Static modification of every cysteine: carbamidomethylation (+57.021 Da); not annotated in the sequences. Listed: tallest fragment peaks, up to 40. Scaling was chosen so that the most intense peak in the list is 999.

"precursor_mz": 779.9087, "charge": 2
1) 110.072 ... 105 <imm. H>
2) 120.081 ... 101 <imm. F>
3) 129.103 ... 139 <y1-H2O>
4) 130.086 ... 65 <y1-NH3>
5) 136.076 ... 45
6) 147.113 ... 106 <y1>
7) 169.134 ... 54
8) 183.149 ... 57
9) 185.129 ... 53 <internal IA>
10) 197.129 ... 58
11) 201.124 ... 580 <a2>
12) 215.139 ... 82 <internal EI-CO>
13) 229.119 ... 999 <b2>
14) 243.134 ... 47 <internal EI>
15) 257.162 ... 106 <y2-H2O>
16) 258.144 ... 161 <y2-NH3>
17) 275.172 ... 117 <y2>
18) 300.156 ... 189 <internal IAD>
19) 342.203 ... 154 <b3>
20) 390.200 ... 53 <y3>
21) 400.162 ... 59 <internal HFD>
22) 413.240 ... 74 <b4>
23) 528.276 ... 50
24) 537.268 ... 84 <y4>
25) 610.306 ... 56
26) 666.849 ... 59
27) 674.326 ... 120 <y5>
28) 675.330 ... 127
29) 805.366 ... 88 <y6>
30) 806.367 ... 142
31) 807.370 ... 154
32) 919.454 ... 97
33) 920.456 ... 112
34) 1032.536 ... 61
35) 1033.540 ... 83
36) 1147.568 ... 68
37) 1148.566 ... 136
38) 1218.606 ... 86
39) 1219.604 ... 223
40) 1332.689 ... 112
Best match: VEIADLIMHFDQK [very high, 99%]
Mods: none
Monoisotopic mass: 1557.7861 Da
Precursor error: +10.7 ppm
Precursor neutral mass: 1557.803 Da

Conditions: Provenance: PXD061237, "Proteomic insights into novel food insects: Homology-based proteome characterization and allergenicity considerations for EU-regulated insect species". Recorded for this sample: material: dried whole insect powder. The protease used was trypsin. MS instrument: Q Exactive HF.